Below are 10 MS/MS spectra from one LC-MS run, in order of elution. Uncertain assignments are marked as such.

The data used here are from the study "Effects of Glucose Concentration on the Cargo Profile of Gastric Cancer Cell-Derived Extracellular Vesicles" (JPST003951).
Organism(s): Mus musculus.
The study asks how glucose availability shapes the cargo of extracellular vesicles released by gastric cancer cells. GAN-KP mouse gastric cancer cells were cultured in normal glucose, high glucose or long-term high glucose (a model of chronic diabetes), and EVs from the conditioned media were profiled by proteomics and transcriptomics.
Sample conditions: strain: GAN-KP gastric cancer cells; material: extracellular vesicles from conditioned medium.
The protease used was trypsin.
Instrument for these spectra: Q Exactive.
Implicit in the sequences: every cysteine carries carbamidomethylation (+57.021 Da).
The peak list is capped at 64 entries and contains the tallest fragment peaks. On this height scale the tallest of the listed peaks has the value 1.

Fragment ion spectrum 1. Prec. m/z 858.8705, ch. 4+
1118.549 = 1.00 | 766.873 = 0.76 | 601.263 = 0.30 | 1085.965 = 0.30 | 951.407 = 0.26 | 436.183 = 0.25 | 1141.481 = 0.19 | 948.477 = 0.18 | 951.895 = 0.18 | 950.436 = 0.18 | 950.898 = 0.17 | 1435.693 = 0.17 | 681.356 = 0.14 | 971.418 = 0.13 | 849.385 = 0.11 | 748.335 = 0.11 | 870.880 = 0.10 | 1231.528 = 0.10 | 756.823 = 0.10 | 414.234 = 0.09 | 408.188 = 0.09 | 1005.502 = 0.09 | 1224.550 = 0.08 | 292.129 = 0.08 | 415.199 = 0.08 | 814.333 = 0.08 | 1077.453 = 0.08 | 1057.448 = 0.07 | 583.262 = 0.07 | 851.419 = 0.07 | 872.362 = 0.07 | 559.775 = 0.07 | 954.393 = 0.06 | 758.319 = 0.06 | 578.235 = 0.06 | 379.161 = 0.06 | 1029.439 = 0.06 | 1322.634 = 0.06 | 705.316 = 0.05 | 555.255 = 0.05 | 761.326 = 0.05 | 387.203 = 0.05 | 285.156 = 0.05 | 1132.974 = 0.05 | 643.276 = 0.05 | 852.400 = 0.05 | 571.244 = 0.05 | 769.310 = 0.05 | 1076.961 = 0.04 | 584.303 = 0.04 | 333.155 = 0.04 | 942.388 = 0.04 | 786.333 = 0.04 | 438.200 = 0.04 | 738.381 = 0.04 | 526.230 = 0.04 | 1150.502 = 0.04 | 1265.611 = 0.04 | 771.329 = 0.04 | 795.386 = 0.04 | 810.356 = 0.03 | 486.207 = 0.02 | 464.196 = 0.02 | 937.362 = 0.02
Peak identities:
| m/z | ion |
|---|---|
| 1085.965 | y19^2 |
| 951.407 | y15^2+i |
| 1141.481 | y20-NH3^2 |
| 950.436 | y8 |
| 950.898 | y15^2 |
| 971.418 | b9 |
| 849.385 | y7 |
| 748.335 | y6 |
| 870.880 | y14^2 |
| 1231.528 | y21^2 |
| 756.823 | y12^2 |
| 1224.550 | y10 |
| 814.333 | y13^2 |
| 1077.453 | y19-NH3^2 |
| 1057.448 | y18^2 |
| 872.362 | b8 |
| 954.393 | b9-NH3 |
| 758.319 | b7 |
| 578.235 | y4 |
| 705.316 | y18^3 |
| 285.156 | int(GIN) |
| 643.276 | b6 |
| 1076.961 | y19-H2O^2 |
| 942.388 | y15-NH3^2 |
| 464.196 | y3 |
Proposed sequence: NASQNQDNVYQGGGVCLDCQHHTTGINCER
Chance of being right: 0.99

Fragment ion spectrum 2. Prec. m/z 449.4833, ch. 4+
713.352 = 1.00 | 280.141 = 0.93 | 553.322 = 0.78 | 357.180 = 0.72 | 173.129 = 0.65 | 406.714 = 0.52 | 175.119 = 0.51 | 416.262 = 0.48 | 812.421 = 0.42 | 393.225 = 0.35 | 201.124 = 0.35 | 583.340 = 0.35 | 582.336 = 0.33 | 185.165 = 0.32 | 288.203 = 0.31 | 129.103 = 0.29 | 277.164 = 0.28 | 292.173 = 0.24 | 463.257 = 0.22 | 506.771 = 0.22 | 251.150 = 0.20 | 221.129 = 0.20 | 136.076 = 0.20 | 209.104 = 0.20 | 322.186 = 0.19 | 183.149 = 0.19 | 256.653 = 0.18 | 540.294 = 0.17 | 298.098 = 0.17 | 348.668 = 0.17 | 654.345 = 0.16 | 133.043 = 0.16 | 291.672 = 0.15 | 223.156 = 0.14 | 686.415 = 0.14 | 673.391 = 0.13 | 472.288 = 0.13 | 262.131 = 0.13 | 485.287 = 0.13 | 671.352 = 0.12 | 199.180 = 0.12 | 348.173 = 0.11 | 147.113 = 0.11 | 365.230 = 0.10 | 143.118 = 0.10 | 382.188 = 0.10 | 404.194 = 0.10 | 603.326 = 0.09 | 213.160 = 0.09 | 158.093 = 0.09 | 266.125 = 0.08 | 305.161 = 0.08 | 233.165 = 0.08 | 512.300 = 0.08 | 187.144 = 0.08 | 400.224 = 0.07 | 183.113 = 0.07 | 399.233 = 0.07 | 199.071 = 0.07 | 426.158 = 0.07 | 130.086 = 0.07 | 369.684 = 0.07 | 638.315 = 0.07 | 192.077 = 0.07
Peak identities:
| m/z | ion |
|---|---|
| 713.352 | y5 |
| 280.141 | b3 |
| 553.322 | y4 |
| 357.180 | y5^2 |
| 173.129 | int(SL-CO) |
| 406.714 | y6^2 |
| 175.119 | y1 |
| 416.262 | y3 |
| 812.421 | y6 |
| 393.225 | b4 |
| 201.124 | int(SL) |
| 185.165 | int(LV-CO) |
| 288.203 | y2 |
| 277.164 | y4^2 |
| 463.257 | y7^2 |
| 506.771 | y8^2 |
| 251.150 | int(HI) |
| 209.104 | int(AH) |
| 322.186 | int(AHI) |
| 540.294 | b5 |
| 298.098 | int(CH) |
| 348.668 | y5-NH3^2 |
| 133.043 | C(cam) immonium |
| 223.156 | int(HI-CO) |
| 262.131 | b3-H2O |
| 365.230 | a4 |
| 213.160 | int(LV) |
| 158.093 | y1-NH3 |
| 266.125 | int(HQ) |
| 512.300 | a5 |
| 183.113 | int(SL-H2O) |
| 399.233 | y3-NH3 |
| 426.158 | int(CHQ) |
Proposed sequence: AAHIFNESLVCHQIR
Chance of being right: 0.98

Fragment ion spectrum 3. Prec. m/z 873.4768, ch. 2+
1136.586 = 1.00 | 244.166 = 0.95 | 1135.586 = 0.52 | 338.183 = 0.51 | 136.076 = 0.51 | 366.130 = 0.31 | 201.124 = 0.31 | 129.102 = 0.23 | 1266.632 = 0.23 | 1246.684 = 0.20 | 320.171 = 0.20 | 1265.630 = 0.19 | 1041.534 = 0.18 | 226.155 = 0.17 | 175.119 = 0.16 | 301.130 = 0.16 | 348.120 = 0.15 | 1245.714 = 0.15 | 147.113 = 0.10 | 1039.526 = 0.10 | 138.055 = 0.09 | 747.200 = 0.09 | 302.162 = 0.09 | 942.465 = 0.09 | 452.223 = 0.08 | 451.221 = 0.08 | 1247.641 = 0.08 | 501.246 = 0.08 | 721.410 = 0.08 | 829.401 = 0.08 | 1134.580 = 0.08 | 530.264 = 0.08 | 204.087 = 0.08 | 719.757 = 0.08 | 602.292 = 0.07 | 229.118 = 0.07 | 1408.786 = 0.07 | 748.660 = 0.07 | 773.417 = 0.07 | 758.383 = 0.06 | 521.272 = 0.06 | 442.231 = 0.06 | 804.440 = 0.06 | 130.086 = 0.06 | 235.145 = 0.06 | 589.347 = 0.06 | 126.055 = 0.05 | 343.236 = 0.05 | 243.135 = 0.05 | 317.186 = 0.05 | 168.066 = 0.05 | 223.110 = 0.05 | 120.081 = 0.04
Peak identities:
| m/z | ion |
|---|---|
| 244.166 | y2 |
| 338.183 | b3 |
| 136.076 | Y immonium |
| 201.124 | b2 |
| 129.102 | y1-H2O |
| 320.171 | b3-H2O |
| 1041.534 | b10-H2O |
| 226.155 | y2-H2O |
| 301.130 | int(HY) |
| 1245.714 | y13 |
| 147.113 | y1 |
| 942.465 | b9-H2O |
| 501.246 | b4 |
| 602.292 | b5 |
| 1408.786 | y14 |
| 773.417 | y15^2 |
| 521.272 | b10-H2O^2 |
| 130.086 | y1-NH3 |
| 343.236 | y3 |
Proposed sequence: LSHYTSALSVVSSAVPK
Chance of being right: 0.90

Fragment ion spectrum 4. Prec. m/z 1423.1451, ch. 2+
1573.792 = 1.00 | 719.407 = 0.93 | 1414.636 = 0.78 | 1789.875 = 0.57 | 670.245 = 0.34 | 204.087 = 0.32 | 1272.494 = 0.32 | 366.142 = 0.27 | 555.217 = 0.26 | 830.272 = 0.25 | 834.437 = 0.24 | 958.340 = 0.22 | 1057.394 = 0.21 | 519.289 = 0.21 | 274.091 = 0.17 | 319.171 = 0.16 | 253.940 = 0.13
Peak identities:
| m/z | ion |
|---|---|
| 1573.792 | y15 |
| 719.407 | y7 |
| 1414.636 | prec-NH3^2 |
| 670.245 | b6 |
| 1272.494 | b11 |
| 555.217 | b5 |
| 830.272 | b7 |
| 834.437 | y8 |
| 958.340 | b8 |
| 1057.394 | b9 |
| 519.289 | y5 |
| 319.171 | y3 |
Proposed sequence: SNTHDDCQVTNPSTGHLFDLSSLSGR
Chance of being right: 0.90

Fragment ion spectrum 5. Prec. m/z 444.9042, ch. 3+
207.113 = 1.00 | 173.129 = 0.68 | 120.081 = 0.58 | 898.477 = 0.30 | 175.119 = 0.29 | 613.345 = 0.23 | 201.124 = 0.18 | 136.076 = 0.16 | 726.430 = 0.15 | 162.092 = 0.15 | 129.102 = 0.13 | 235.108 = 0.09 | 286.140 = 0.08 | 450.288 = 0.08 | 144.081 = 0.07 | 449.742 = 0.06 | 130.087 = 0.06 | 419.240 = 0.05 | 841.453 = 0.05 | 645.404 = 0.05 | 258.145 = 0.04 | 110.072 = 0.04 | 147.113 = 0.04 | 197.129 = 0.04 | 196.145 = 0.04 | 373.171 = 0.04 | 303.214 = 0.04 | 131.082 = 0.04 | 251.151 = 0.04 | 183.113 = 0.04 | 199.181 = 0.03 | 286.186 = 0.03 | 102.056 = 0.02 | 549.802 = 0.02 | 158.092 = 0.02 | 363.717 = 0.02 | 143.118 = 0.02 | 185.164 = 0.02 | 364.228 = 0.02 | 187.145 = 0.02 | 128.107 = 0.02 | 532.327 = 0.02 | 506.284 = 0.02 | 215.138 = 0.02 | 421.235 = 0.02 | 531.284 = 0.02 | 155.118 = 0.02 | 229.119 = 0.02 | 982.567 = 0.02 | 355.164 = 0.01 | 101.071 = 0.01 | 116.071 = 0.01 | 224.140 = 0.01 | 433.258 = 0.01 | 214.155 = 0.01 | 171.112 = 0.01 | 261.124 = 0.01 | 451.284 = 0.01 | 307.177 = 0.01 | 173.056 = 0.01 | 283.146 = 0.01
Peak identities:
| m/z | ion |
|---|---|
| 207.113 | a2 |
| 173.129 | int(SL-CO) |
| 120.081 | F immonium |
| 898.477 | y8 |
| 201.124 | int(SL) |
| 726.430 | y6 |
| 129.102 | y1-H2O |
| 235.108 | b2 |
| 286.140 | int(LGD) |
| 449.742 | y8^2 |
| 130.087 | y1-NH3 |
| 841.453 | y7 |
| 258.145 | int(SLG) |
| 110.072 | H immonium |
| 147.113 | y1 |
| 373.171 | int(SLGD) |
| 131.082 | y2^2 |
| 183.113 | int(SL-H2O) |
| 286.186 | y5-H2O^2 |
| 549.802 | y10^2 |
| 363.717 | y6^2 |
| 143.118 | int(LG-CO) |
| 506.284 | y9^2 |
| 421.235 | y7^2 |
| 171.112 | int(LG) |
| 173.056 | int(GD) |
Proposed sequence: FSSLGDHSLKNK
Chance of being right: 0.99

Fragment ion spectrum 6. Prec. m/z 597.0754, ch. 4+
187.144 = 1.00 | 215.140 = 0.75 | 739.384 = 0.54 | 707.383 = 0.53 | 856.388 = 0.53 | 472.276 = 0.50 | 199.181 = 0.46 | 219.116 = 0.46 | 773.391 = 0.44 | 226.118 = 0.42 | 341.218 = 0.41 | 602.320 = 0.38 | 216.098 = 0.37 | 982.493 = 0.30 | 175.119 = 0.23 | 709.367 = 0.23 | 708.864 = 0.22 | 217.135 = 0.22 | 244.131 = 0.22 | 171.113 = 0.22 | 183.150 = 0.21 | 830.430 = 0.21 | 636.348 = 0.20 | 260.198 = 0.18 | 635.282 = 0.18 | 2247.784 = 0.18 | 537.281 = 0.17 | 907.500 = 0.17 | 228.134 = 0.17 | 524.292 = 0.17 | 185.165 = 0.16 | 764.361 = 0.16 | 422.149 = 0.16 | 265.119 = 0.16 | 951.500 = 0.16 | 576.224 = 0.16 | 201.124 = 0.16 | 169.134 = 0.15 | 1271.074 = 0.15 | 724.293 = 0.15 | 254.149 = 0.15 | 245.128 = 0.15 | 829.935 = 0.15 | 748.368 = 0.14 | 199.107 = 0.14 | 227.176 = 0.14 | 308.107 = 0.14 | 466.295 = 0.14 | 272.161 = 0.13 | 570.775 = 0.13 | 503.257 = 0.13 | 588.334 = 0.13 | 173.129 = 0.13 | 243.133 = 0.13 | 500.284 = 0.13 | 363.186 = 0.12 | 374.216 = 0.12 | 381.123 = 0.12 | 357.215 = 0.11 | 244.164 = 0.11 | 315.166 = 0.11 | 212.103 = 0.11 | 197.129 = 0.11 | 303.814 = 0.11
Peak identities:
| m/z | ion |
|---|---|
| 739.384 | y6 |
| 773.391 | y13^2 |
| 226.118 | int(VGS-H2O) |
| 602.320 | y5 |
| 982.493 | y8 |
| 175.119 | y1 |
| 709.367 | y12^2+i |
| 708.864 | y12^2 |
| 244.131 | int(VGS) |
| 171.113 | b2 |
| 830.430 | y14^2+i |
| 951.500 | y17^2 |
| 254.149 | b3-H2O |
| 829.935 | y14^2 |
| 466.295 | b5-H2O |
| 272.161 | b3 |
| 503.257 | y4 |
| 374.216 | y3 |
| 357.215 | int(LDK) |
| 244.164 | a3 |
Proposed sequence: GLTIVGSVLEGTYLDKHVEAQR
Chance of being right: 0.99

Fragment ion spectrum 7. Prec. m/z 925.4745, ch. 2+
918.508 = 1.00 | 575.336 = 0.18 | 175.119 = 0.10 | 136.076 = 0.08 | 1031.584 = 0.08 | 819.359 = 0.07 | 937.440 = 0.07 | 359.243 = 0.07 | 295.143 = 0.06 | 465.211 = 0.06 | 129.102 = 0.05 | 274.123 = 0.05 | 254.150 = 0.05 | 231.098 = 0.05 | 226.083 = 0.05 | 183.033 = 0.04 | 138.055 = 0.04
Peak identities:
| m/z | ion |
|---|---|
| 918.508 | y8 |
| 175.119 | y1 |
| 1031.584 | y9 |
| 819.359 | b7 |
| 359.243 | y3 |
| 274.123 | int(CL) |
| 231.098 | int(TE) |
Proposed sequence: LSTEDCLIPLFSDALR
Chance of being right: 0.90

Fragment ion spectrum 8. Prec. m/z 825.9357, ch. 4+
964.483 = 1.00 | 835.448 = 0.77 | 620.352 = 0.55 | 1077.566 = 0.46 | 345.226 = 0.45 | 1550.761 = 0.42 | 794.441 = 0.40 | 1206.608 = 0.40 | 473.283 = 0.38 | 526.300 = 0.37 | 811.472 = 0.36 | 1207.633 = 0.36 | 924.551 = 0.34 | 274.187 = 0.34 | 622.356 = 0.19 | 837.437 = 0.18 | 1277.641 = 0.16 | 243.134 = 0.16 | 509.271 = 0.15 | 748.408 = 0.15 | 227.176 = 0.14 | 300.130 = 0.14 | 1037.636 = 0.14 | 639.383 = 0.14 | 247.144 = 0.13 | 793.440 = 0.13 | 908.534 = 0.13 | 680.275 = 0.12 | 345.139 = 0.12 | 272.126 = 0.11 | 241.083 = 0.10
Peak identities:
| m/z | ion |
|---|---|
| 964.483 | y8 |
| 835.448 | y7 |
| 620.352 | y5 |
| 1077.566 | y9 |
| 345.226 | y3 |
| 794.441 | b8-NH3 |
| 1206.608 | y10 |
| 473.283 | y4 |
| 526.300 | b5 |
| 811.472 | b8 |
| 924.551 | b9 |
| 274.187 | y2 |
| 622.356 | b6-NH3 |
| 1277.641 | y11 |
| 243.134 | int(EL) |
| 509.271 | b5-NH3 |
| 748.408 | y6 |
| 227.176 | b2 |
| 300.130 | int(NNA) |
| 1037.636 | b10 |
| 639.383 | b6 |
| 345.139 | int(SQE) |
| 272.126 | int(GDV) |
Proposed sequence: LINNAITALLSQEGDVVASNAELESQFQAVR
Chance of being right: 0.99

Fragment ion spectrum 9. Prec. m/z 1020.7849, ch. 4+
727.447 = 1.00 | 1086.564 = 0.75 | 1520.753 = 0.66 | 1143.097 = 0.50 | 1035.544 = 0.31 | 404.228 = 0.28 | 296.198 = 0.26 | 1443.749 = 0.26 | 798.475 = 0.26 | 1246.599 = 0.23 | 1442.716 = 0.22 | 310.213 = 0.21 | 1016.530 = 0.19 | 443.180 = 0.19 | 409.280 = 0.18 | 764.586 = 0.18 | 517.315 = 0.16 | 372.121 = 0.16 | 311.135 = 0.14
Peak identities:
| m/z | ion |
|---|---|
| 727.447 | y6 |
| 1086.564 | y9 |
| 404.228 | y3 |
| 798.475 | y7 |
| 1246.599 | y10 |
| 1442.716 | y12 |
| 1016.530 | prec-NH3^4 |
| 517.315 | y4 |
| 311.135 | b3-NH3 |
Proposed sequence: QQASLLTQYPLLLLQQAASQPEESPVCCQAPLLTQR
Chance of being right: 0.60

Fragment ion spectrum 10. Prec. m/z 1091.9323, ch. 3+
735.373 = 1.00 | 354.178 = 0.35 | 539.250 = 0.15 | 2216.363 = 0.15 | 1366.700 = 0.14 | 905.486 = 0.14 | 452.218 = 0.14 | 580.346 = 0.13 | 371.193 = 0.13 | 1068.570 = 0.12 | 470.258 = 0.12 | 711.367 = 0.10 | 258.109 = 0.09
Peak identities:
| m/z | ion |
|---|---|
| 735.373 | y7 |
| 354.178 | int(PQQ) |
| 539.250 | y5 |
| 1366.700 | y13 |
| 905.486 | y9 |
| 452.218 | y4 |
| 580.346 | int(PQQLL) |
| 371.193 | int(DAAL) |
| 1068.570 | b10 |
| 470.258 | b5 |
| 258.109 | int(DAA) |
Proposed sequence: LVDAALQDLEPQQLLLFVQSFGIPVSSMSK
Chance of being right: 0.60